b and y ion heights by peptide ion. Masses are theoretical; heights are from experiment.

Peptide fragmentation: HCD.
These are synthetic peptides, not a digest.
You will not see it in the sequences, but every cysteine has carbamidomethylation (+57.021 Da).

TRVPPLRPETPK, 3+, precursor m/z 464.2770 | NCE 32
574.33 (int. 100) <b10++>
523.81 (int. 80) <b9++>
244.17 (int. 24) <y2>
357.22 (int. 14) <b3>
410.76 (int. 14) <b7++>
517.80 (int. 11) <y9++>
147.11 (int. 10) <y1>
571.31 (int. 7) <y5>
258.16 (int. 7) <b2>
227.64 (int. 5) <b4++>
345.21 (int. 4) <y3>
937.55 (int. 3) <y8>
551.33 (int. 3) <b5>
622.86 (int. 3) <b11++>
276.17 (int. 3) <b5++>
664.41 (int. 2) <b6>
459.29 (int. 2) <b8++>
286.16 (int. 2) <y5++>
454.28 (int. 2) <b4>
567.34 (int. 2) <y10++>
469.28 (int. 2) <y8++>
840.49 (int. 1) <y7>
1034.60 (int. 1) <y9>
179.12 (int. 1) <b3++>

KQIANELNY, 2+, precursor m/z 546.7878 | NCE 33
684.37 (int. 100) <b6>
182.08 (int. 69) <y1>
797.45 (int. 37) <b7>
370.24 (int. 32) <b3>
296.12 (int. 31) <y2>
911.49 (int. 23) <b8>
441.28 (int. 20) <b4>
555.32 (int. 17) <b5>
257.16 (int. 6) <b2>
342.69 (int. 5) <b6++>

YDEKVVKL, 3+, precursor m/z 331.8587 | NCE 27
260.20 (int. 100) <y2>
415.75 (int. 77) <y7++>
132.10 (int. 61) <y1>
359.27 (int. 52) <y3>
458.33 (int. 41) <y4>
586.43 (int. 37) <y5>
279.10 (int. 28) <b2>
293.72 (int. 20) <y5++>
358.24 (int. 18) <y6++>
635.30 (int. 6) <b5>
408.14 (int. 5) <b3>
715.47 (int. 4) <y6>
229.67 (int. 2) <y4++>

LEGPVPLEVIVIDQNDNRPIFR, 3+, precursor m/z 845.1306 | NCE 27
1019.56 (int. 100) <y17++>
1146.13 (int. 31) <y20++>
243.13 (int. 12) <b2>
914.49 (int. 10) <y15++>
496.28 (int. 9) <b5>
800.43 (int. 7) <y13++>
849.97 (int. 7) <y14++>
1117.62 (int. 7) <y19++>
971.03 (int. 5) <y16++>
300.16 (int. 5) <b3>
1069.09 (int. 4) <y18++>
743.89 (int. 4) <y12++>
580.30 (int. 3) <y9++>
1210.65 (int. 3) <y21++>
802.47 (int. 2) <y6>
694.36 (int. 2) <y11++>
1159.60 (int. 2) <y9>
401.74 (int. 2) <y6++>
397.21 (int. 1) <b4>
637.82 (int. 1) <y10++>
175.12 (int. 1) <y1>
593.33 (int. 1) <b6>
706.41 (int. 1) <b7>
835.46 (int. 1) <b8>
532.32 (int. 1) <y4>

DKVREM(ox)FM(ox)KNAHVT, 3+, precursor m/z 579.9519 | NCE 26
760.36 (int. 100) <b12++>
219.13 (int. 40) <y2>
747.86 (int. 40) <y12++>
535.24 (int. 14) <b8++>
120.07 (int. 13) <y1>
541.27 (int. 11) <y5>
698.33 (int. 10) <y11++>
244.13 (int. 9) <b2>
599.29 (int. 9) <b9++>
691.83 (int. 8) <b11++>
356.19 (int. 8) <y3>
628.34 (int. 7) <b5>
656.31 (int. 5) <b10++>
669.37 (int. 5) <y6>
809.90 (int. 5) <b13++>
461.73 (int. 5) <b7++>
343.20 (int. 4) <b3>
816.40 (int. 4) <y7>
555.76 (int. 3) <y9++>
110.07 (int. 3) <imm H>
482.24 (int. 3) <y8++>
408.71 (int. 3) <y7++>

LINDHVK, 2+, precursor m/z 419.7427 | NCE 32
612.31 (int. 100) <y5>
147.11 (int. 34) <y1>
227.18 (int. 32) <b2>
725.39 (int. 24) <y6>

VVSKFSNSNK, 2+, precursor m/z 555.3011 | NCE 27
911.46 (int. 100) <y8>
456.23 (int. 79) <y8++>
696.33 (int. 49) <y6>
147.11 (int. 45) <y1>
199.14 (int. 41) <b2>
505.77 (int. 31) <y9++>
549.26 (int. 14) <y5>
824.43 (int. 12) <y7>
963.49 (int. 9) <b9>
561.34 (int. 8) <b5>
286.18 (int. 8) <b3>
1010.53 (int. 6) <y9>
412.72 (int. 6) <y7++>
849.45 (int. 5) <b8>
261.16 (int. 4) <y2>

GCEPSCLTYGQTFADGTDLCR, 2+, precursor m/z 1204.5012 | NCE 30
1340.59 (int. 100) <y12>
1031.45 (int. 81) <y18++>
721.33 (int. 57) <y6>
907.39 (int. 54) <y8>
1503.65 (int. 47) <y13>
1155.51 (int. 42) <y10>
836.36 (int. 41) <y7>
1054.46 (int. 39) <y9>
1604.70 (int. 35) <y14>
175.12 (int. 26) <y1>
448.23 (int. 16) <y3>
804.30 (int. 14) <b7>
905.35 (int. 13) <b8>
531.19 (int. 10) <b5>
347.10 (int. 8) <b3>

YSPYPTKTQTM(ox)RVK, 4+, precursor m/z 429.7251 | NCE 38
603.34 (int. 100) <y10++>
879.47 (int. 51) <y7>
251.10 (int. 45) <b2>
554.81 (int. 44) <y9++>
504.29 (int. 42) <y8++>
147.11 (int. 35) <y1>
650.37 (int. 28) <y5>
778.42 (int. 23) <y6>
402.28 (int. 18) <y3>
402.56 (int. 17) <y10+++>
440.24 (int. 16) <y7++>
684.87 (int. 16) <y11++>
549.32 (int. 15) <y4>
1007.57 (int. 13) <y8>
1108.61 (int. 11) <y9>
348.16 (int. 9) <b3>
246.18 (int. 9) <y2>
325.69 (int. 2) <y5++>

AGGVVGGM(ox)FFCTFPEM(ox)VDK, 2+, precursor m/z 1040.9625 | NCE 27
734.34 (int. 100) <y6>
285.16 (int. 53) <b4>
1697.70 (int. 34) <y14>
1142.49 (int. 34) <y9>
1436.62 (int. 27) <y11>
881.41 (int. 26) <y7>
1289.55 (int. 23) <y10>
982.46 (int. 20) <y8>
384.22 (int. 20) <b5>
898.89 (int. 18) <y15++>
262.14 (int. 14) <y2>
792.37 (int. 13) <b9>
645.30 (int. 12) <b8>
1347.59 (int. 10) <b13>
186.09 (int. 10) <b3>
1640.68 (int. 9) <y13>
498.27 (int. 8) <b7>
939.44 (int. 7) <b10>
361.21 (int. 7) <y3>
849.35 (int. 7) <y14++>
508.24 (int. 6) <y4>

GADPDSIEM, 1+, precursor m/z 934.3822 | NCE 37
244.09 (int. 100) <b3>
543.20 (int. 79) <b6>
129.07 (int. 68) <b2>
656.29 (int. 21) <b7>
279.10 (int. 18) <y2>
150.06 (int. 14) <y1>
341.15 (int. 11) <b4>
691.30 (int. 11) <y6>
456.17 (int. 8) <b5>

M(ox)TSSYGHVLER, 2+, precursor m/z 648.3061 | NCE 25
249.09 (int. 100) <b2>
710.39 (int. 99) <y6>
1047.52 (int. 97) <y9>
960.49 (int. 68) <y8>
873.46 (int. 53) <y7>
524.26 (int. 52) <y9++>
417.25 (int. 51) <y3>
653.37 (int. 34) <y5>
516.31 (int. 33) <y4>
175.12 (int. 29) <y1>
304.16 (int. 22) <y2>
879.37 (int. 21) <b8>
780.30 (int. 19) <b7>
1148.57 (int. 16) <y10>
1121.49 (int. 16) <b10>
336.12 (int. 14) <b3>
574.79 (int. 13) <y10++>
992.45 (int. 13) <b9>
480.75 (int. 11) <y8++>
423.15 (int. 11) <b4>
643.24 (int. 5) <b6>
437.23 (int. 4) <y7++>
586.22 (int. 4) <b5>
355.70 (int. 3) <y6++>
327.19 (int. 2) <y5++>
561.25 (int. 1) <b10++>

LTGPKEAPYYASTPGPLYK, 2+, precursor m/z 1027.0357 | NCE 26
674.39 (int. 100) <y6>
1356.68 (int. 81) <y12>
697.39 (int. 65) <b7>
1379.68 (int. 44) <b13>
919.97 (int. 43) <y17++>
1427.72 (int. 35) <y13>
626.35 (int. 24) <b6>
891.46 (int. 19) <y16++>
970.49 (int. 15) <y18++>
1556.76 (int. 15) <y14>
933.50 (int. 14) <y9>
1191.60 (int. 13) <b11>
520.31 (int. 13) <y4>
862.47 (int. 12) <y8>
775.43 (int. 11) <y7>
310.18 (int. 11) <y2>
497.31 (int. 10) <b5>
1120.57 (int. 9) <b10>
1278.64 (int. 8) <b12>
1096.57 (int. 7) <y10>
953.98 (int. 6) <b18++>
957.50 (int. 5) <b9>
577.33 (int. 5) <y5>
1533.76 (int. 5) <b15>
1743.90 (int. 4) <b17>
147.11 (int. 4) <y1>
1259.63 (int. 3) <y11>
872.45 (int. 2) <b17++>
1906.96 (int. 2) <b18>
794.44 (int. 2) <b8>
423.26 (int. 1) <y3>
1684.86 (int. 1) <y15>